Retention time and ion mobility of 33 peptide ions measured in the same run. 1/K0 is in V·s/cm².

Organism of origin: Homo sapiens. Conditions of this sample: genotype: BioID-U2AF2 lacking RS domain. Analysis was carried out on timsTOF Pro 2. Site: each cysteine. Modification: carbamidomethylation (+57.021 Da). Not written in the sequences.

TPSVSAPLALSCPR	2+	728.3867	62.6	1.022
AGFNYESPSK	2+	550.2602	38.9	0.879
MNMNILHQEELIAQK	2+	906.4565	67.4	1.213
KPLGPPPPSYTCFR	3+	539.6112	53.6	0.891
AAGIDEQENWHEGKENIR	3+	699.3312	40.6	0.941
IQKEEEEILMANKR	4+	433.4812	41.4	0.794
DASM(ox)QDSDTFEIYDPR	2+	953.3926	66.8	1.122
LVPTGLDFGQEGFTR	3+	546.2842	77.8	0.871
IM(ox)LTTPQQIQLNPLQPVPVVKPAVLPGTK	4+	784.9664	90.5	1.040
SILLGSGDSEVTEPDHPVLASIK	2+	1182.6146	74.5	1.311
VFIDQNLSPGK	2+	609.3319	57.4	0.941
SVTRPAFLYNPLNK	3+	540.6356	65.9	0.826
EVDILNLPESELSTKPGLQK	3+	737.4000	79.6	0.925
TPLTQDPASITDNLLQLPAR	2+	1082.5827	91.2	1.212
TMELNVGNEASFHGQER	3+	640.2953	54.0	0.948
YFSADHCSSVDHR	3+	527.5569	27.6	0.808
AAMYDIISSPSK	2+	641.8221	61.0	0.965
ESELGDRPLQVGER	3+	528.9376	45.8	0.838
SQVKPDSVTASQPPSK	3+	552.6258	30.3	0.907
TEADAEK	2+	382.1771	9.1	0.766
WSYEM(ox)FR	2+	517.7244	57.4	0.883
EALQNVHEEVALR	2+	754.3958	49.7	1.066
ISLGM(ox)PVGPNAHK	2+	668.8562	41.9	1.005
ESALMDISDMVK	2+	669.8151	79.7	0.992
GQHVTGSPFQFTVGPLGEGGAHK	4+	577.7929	66.4	0.912
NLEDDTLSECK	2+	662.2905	44.5	0.971
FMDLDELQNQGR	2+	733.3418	67.7	1.019
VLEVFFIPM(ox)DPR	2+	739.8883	88.2	1.015
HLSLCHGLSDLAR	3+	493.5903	53.2	0.865
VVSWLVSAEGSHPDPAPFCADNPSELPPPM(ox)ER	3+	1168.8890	81.1	1.119
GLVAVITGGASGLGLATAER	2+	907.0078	86.7	1.132
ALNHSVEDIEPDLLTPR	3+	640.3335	69.5	0.964
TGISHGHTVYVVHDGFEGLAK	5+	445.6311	52.3	0.852